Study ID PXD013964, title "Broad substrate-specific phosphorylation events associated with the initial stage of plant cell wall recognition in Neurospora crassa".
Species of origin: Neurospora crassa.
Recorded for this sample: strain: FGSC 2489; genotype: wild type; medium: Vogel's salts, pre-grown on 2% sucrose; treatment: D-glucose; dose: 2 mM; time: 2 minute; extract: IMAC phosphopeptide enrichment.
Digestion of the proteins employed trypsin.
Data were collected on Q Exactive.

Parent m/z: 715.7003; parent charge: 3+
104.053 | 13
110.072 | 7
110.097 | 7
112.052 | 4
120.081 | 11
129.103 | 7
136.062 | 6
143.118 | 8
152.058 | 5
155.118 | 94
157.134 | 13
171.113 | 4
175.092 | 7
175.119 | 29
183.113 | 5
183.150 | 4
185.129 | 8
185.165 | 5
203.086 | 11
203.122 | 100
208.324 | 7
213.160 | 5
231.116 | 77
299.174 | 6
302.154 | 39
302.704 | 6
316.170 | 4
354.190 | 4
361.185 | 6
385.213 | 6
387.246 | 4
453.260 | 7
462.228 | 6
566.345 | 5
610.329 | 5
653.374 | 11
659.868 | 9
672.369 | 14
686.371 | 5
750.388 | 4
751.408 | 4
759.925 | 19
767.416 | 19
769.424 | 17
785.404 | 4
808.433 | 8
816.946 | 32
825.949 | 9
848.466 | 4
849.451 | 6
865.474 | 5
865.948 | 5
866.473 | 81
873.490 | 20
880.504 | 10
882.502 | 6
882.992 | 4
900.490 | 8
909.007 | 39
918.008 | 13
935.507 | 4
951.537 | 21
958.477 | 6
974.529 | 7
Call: VMALNSIVRQS(ph)PPPITGER
Certainty: 99%
Modified residues: phosphorylation on S11
Formula: C89H154N27O30PS
Mass error: -1.0 ppm
Cleavages seen: 9 of 18
From protein: CBM21 domain-containing protein (NCU08779, U9W3Q8)
Order not fixed by the main ion series: V1-M2, N5-S11, P14-I15, G17-E18
Peaks accounted for: 175.119 is y1, 361.185 is y3, 462.228 is y4, 672.369 is y6, 769.424 is y7, 385.213 is y7^2+, 866.473 is y8, 865.948 is y15^2+, 231.116 is b2, 302.154 is b3, 751.408 is y7-H2O, 848.466 is y8-H2O, 849.451 is y8-NH3, 935.507 is y9-H3PO4, 610.329 is y11-H3PO4^2+, 659.868 is y12-H3PO4^2+, 759.925 is y14-H3PO4^2+, 816.946 is y15-H3PO4^2+, 873.490 is y16-H3PO4^2+, 909.007 is y17-H3PO4^2+, 974.529 is y18-H3PO4^2+, 203.122 is a2, 157.134 is int AL-CO, 175.092 is int MA-CO, 185.129 is int AL, 185.165 is int IV-CO, 203.086 is int MA, 213.160 is int IV, 299.174 is int ALN, 316.170 is int MAL, 104.053 is M immonium